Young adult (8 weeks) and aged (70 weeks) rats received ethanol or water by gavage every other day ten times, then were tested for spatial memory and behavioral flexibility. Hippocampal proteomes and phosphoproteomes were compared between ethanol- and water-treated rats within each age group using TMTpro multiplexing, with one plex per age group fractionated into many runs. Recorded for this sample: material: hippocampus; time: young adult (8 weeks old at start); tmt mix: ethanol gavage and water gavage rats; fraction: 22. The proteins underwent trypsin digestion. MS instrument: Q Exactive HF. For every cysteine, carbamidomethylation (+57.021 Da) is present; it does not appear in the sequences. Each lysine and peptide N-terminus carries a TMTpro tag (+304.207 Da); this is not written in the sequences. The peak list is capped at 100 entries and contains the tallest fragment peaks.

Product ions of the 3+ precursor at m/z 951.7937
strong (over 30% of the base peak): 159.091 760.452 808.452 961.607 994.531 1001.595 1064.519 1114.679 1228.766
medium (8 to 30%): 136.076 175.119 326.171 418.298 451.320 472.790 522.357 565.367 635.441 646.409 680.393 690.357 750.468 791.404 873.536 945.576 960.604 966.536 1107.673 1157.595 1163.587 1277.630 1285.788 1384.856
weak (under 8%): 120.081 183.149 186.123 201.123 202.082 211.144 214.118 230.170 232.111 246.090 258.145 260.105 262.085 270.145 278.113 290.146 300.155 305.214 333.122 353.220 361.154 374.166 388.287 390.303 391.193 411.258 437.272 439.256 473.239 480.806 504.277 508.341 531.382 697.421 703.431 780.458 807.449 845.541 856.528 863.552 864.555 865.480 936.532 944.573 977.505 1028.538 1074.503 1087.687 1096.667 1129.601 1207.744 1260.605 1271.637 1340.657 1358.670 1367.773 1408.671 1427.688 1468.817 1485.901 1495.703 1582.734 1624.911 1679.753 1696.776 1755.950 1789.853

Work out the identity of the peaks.
175.119 y1 +R
290.146 y2 +D
391.193 y3 +T
504.277 y4 +L
690.357 y5 +W
791.404 y6 +T
1064.519 y8 +IC
1163.587 y9 +V
1277.630 y10 +N
1408.671 y11 +M
1495.703 y12 +S
1582.734 y13 +S
1696.776 y14 +N
418.298 b1 +L
565.367 b2 +F
680.393 b3 +D
808.452 b4 +Q
994.531 b5 +W
1157.595 b6 +Y
1271.637 b7 +N
1358.670 b8 +S
1789.853 b12
374.166 y3-NH3
1260.605 y10-NH3
1679.753 y14-NH3
977.505 b5-NH3
1340.657 b8-H2O
1427.688 b9-H2O
390.303 a1
780.458 a4
966.536 a5
1129.601 a6
333.122 int SMN
120.081 Imm-F
136.076 Imm-Y
159.091 Imm-W
305.214 cleaved tag

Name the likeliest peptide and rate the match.
1. LFDQWYNSSMNVICTWLTDR (0.99)

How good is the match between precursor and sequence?
The m/z calculates to 951.7935, so the error is +0.2 ppm.

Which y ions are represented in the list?
y1, y2, y3, y4, y5, y6, y8, y9, y10, y11, y12, y13 and y14.

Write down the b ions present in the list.
b1, b2, b3, b4, b5, b6, b7, b8 and b12.